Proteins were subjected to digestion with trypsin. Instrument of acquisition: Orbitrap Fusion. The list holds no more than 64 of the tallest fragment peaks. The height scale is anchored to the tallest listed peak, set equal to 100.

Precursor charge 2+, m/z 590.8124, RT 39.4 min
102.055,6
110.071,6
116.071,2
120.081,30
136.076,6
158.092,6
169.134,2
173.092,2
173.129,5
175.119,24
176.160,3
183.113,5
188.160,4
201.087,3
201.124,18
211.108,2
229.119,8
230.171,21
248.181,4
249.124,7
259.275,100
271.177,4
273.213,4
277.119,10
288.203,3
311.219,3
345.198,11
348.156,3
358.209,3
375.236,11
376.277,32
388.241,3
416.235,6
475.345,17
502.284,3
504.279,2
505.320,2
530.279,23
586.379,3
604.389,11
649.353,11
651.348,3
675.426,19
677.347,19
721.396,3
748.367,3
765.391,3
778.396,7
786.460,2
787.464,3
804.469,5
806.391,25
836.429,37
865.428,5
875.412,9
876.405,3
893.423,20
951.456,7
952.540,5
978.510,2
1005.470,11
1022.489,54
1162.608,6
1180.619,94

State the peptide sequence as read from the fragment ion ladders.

The precursor, m/z 590.8124 with charge state 2+, has neutral mass 1179.610 Da.

y ladder, starting at 19.018 for water plus a proton, read from the C-terminus:
y1 175.119: +156.101 = R
y2 288.203: +113.084 = L/I
y3 375.236: +87.033 = S
y4 504.279: +129.043 = E
y5 651.348: +147.069 = F
y6 765.391: +114.043 = N
y7 836.429: +71.038 = A
Subtract the last y ion from the whole peptide (MH+): 344.19 = D with the terminal +229.16

Reading from the N-terminal end, the b series starts at a proton (1.007):
b1 345.198: +344.191 = D with the terminal +229.16
b2 416.235: +71.037 = A
b3 530.279: +114.044 = N
b4 677.347: +147.068 = F
b5 806.391: +129.044 = E
b6 893.423: +87.032 = S
Gap from the last b ion to MH+ - H2O: 269.18 = a gap, perhaps L/I + R

It matches (+229.16)-DANFESLR, which is 1179.609 Da by calculation. Note that the steps do not separate L from I.

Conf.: secure
Fragment assignments:
* 175.119 = y1
* 288.203 = y2
* 375.236 = y3
* 504.279 = y4
* 651.348 = y5
* 765.391 = y6
* 836.429 = y7
* 345.198 = b1
* 416.235 = b2
* 530.279 = b3
* 677.347 = b4
* 806.391 = b5
* 893.423 = b6
* 158.092 = y1-NH3
* 271.177 = y2-NH3
* 358.209 = y3-NH3
* 748.367 = y6-NH3
* 875.412 = b6-H2O
* 388.241 = a2
* 502.284 = a3
* 649.353 = a4
* 778.396 = a5
* 865.428 = a6
* 1180.619 = prec
* 102.055 = Imm-E
* 120.081 = Imm-F
* 230.171 = cleaved tag